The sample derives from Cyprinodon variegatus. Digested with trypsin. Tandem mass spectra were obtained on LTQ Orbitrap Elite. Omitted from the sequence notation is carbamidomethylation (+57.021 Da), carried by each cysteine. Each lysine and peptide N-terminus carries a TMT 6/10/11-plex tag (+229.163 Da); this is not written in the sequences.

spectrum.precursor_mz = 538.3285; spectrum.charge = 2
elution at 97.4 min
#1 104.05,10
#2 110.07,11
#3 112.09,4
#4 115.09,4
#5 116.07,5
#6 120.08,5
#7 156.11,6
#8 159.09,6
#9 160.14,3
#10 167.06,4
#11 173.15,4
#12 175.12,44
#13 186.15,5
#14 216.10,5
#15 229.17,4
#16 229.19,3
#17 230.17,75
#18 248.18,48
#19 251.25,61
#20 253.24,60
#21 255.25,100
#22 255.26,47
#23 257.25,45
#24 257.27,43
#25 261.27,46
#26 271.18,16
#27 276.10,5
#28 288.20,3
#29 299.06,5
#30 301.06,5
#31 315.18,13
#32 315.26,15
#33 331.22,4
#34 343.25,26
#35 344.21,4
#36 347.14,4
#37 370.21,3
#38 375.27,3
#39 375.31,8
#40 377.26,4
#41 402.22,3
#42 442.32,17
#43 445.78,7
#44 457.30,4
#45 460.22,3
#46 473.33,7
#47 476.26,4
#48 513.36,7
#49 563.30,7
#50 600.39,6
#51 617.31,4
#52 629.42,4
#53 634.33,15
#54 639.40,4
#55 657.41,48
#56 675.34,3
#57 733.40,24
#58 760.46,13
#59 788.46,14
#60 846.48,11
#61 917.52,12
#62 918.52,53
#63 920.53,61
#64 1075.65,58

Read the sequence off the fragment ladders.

Taking the precursor at m/z 538.3285 with its charge of 2+, we get a neutral mass of 1074.642 Da.

y-ion series, C-terminus onward, starting at 19.018 (water plus a proton):
y1 175.12: +156.10 = R
y2 288.20: +113.08 = L/I
y4 476.26: +188.06 = a gap that could be G + M, or S + T
y5 563.30: +87.04 = S
y6 634.33: +71.03 = A
y7 733.40: +99.07 = V
The gap from the last y ion to the whole peptide (MH+) is 342.25, which corresponds to L/I with the terminal +229.16

Reading from the N-terminal end, the b series starts at a proton (1.007):
b1 343.25: +342.24 = L/I with the terminal +229.16
b2 442.32: +99.07 = V
b3 513.36: +71.04 = A
b4 600.39: +87.03 = S
b5 657.41: +57.02 = G
b6 788.46: +131.05 = M
From: last b ion; to: whole peptide (MH+ - H2O); difference: 269.18 = a gap that could be L/I + R

Answer: the peptide is LVASGMLR, with calculated mass 1074.642 Da. The steps do not tell L from I, so the letters chosen there are not shown by the ladders.

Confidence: 99%
Fragment matches:
imm. M: 104.05
imm. R-NH3: 112.09
y1: 175.12
internal ASG: 216.10
whole tag: 230.17
y2-NH3: 271.18
internal SGM: 276.10
y2: 288.20
a1: 315.26
b1: 343.25
internal ASGM: 347.14
y3-NH3: 402.22
b2: 442.32
y4: 476.26
b3: 513.36
y5: 563.30
b4: 600.39
y6-NH3: 617.31
a5: 629.42
y6: 634.33
b5-H2O: 639.40
b5: 657.41
y7: 733.40
a6: 760.46
b6: 788.46
precursor: 1075.65